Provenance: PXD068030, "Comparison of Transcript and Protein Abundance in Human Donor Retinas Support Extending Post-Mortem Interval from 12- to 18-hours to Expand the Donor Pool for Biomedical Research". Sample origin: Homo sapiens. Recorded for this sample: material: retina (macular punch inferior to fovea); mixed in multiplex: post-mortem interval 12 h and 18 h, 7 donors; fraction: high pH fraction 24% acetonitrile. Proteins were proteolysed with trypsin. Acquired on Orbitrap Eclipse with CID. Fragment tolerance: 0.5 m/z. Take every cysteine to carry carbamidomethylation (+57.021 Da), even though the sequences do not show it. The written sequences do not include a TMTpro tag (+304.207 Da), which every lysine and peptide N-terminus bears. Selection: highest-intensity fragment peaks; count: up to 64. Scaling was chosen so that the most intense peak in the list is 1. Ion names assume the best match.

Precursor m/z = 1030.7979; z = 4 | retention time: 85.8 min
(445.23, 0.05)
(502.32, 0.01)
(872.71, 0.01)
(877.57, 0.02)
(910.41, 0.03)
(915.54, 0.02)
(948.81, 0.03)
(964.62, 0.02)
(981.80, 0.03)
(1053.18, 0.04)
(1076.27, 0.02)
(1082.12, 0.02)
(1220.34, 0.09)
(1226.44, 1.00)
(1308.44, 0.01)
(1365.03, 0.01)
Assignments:
y4 445.23
y5 +K 877.57
y6 +S 964.62
b20+++ 910.41
b21+++ +D 948.81
b22+++ +V 981.80
b26+++ 1226.44
b26-H2O+++ 1220.34
Candidate sequences:
1) LHEEEIQELQAQIQEQHVQIDVDVSKPDLT (prob. 60%)
Neutral mass: 4119.162 Da